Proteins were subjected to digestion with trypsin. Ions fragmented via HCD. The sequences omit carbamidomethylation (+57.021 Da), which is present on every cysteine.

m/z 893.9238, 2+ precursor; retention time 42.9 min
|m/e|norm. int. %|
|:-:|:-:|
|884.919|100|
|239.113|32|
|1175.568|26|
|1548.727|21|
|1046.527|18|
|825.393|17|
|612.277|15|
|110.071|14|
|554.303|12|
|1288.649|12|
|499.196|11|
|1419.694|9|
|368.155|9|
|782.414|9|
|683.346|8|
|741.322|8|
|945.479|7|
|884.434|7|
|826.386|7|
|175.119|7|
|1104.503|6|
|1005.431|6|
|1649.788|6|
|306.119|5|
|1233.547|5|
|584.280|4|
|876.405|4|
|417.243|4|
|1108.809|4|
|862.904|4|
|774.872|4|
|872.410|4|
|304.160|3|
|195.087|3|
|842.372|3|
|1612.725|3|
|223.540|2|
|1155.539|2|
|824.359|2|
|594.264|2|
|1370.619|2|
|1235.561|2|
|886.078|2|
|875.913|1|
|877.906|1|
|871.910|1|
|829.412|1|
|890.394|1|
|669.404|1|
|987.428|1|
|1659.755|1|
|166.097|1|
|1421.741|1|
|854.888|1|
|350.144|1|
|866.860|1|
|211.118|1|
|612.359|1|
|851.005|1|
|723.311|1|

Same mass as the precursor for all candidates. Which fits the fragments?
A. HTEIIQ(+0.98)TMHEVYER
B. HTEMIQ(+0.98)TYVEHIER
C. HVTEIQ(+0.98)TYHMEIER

HTEMIQ(+0.98)TYVEHIER, option B. The counts of b and y ions that match are 10 for A, 25 for B and 7 for C.

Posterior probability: 0.99
Ions assigned: imm H 110.071 | y(1) 175.119 | a(2) 211.118 | b(2) 239.113 | y(2) 304.160 | b(3)-H2O 350.144 | b(3) 368.155 | y(3) 417.243 | b(4) 499.196 | y(4) 554.303 | b(5)-H2O 594.264 | b(5) 612.277 | y(5) 683.346 | b(6)-H2O 723.311 | b(6) 741.322 | y(12)^2 774.872 | y(6) 782.414 | b(7)-H2O 824.359 | y(13)^2 825.393 | b(7) 842.372 | p-H2O^2 884.919 | y(7) 945.479 | b(8)-H2O 987.428 | b(8) 1005.431 | y(8) 1046.527 | b(9) 1104.503 | y(9) 1175.568 | b(10) 1233.547 | y(10) 1288.649 | y(11) 1419.694 | y(12) 1548.727 | b(13) 1612.725 | y(13) 1649.788